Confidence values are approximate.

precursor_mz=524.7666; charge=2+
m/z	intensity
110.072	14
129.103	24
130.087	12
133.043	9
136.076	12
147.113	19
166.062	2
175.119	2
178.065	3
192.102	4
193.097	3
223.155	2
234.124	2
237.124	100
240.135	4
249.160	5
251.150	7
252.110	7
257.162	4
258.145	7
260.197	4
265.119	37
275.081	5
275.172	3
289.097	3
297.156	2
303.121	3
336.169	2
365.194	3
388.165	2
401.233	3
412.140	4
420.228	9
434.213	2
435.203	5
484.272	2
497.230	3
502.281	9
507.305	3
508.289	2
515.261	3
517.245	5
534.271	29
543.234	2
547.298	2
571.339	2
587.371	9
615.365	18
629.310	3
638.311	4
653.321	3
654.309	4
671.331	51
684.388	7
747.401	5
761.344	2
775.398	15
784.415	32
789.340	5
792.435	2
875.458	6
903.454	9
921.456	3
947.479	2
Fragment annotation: {"y1": 147.113, "y2": 260.197, "y3": 420.228, "y4": 534.271, "y5": 671.331, "y5^2": 336.169, "y6": 784.415, "y7": 947.479, "b2": 265.119, "b4": 515.261, "b5": 629.310, "b6": 789.340, "y1-18": 129.103, "y1-17": 130.087, "y4-17": 517.245, "y5-17": 654.309, "a2": 237.124, "a6": 761.344, "internal IH-28": 223.155, "internal IH": 251.150, "internal HN": 252.110, "internal NC[Carbamidomethyl]": 275.081, "internal IHN": 365.194, "internal NC[Carbamidomethyl]L": 388.165, "internal HNC[Carbamidomethyl]": 412.140, "imm. H": 110.072, "imm. C(cam)": 133.043, "imm. Y": 136.076}
Ranking:
1. TYIHNC[Carbamidomethyl]LK (99%)
PTMs: carbamidomethylation on C6 | Chemical formula: C46H73N13O13S | Monoisotopic mass: 1047.5172 Da | Matched intensity: 71% | Protein: Vacuolar protein sorting-associated protein VTA1 homolog (VTA1, Q9NP79) | Protein's organism: Homo sapiens

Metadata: The sample under study is from Homo sapiens. Experimental condition: strain: HEK293T; material: cells; method: Q Exactive, data-dependent MS/MS. The fragmentation method was HCD.